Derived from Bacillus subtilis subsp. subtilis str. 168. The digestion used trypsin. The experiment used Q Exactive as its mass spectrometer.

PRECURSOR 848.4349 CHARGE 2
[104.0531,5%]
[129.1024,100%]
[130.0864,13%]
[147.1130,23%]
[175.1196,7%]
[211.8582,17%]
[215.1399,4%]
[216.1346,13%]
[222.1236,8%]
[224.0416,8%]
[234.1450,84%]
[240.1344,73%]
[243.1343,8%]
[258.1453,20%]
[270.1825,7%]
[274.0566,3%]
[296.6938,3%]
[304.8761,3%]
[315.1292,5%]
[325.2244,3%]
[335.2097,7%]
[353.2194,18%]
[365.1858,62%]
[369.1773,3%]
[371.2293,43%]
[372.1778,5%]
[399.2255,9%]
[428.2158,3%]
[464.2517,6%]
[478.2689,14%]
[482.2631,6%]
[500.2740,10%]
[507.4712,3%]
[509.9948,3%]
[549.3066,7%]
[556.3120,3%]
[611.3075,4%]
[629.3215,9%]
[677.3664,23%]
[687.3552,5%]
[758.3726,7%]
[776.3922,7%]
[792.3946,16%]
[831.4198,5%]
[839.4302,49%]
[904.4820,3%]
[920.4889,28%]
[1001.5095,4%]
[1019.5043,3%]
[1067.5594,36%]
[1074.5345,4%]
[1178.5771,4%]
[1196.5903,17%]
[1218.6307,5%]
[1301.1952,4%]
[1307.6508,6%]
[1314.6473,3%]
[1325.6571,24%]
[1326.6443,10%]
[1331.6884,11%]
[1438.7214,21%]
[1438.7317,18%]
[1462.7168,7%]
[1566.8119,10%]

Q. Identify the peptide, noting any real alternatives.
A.
  EKLEEFKDQALMSK (99%)

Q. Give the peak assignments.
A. 147.1130 = y1; 234.1450 = y2; 365.1858 = y3; 478.2689 = y4; 549.3066 = y5; 677.3664 = y6; 792.3946 = y7; 920.4889 = y8; 1067.5594 = y9; 1196.5903 = y10; 1325.6571 = y11; 1438.7214 = y12; 1566.8119 = y13; 258.1453 = b2; 371.2293 = b3; 500.2740 = b4; 629.3215 = b5; 776.3922 = b6; 904.4820 = b7; 1019.5043 = b8; 1331.6884 = b11; 1462.7168 = b12; 129.1024 = y1-H2O; 130.0864 = y1-NH3; 216.1346 = y2-H2O; 1178.5771 = y10-H2O; 240.1344 = b2-H2O; 353.2194 = b3-H2O; 482.2631 = b4-H2O; 611.3075 = b5-H2O; 758.3726 = b6-H2O; 1314.6473 = b11-NH3; 839.4302 = p-H2O 2+; 215.1399 = int LE-CO; 243.1343 = int LE; 315.1292 = int DQA; 372.1778 = int LEE; 428.2158 = int DQAL; 104.0531 = Imm-M

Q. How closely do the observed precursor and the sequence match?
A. The expected m/z is 848.4347, making the error +0.2 ppm.

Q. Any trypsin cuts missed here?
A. Number missed: 2, directly after K2 and K7.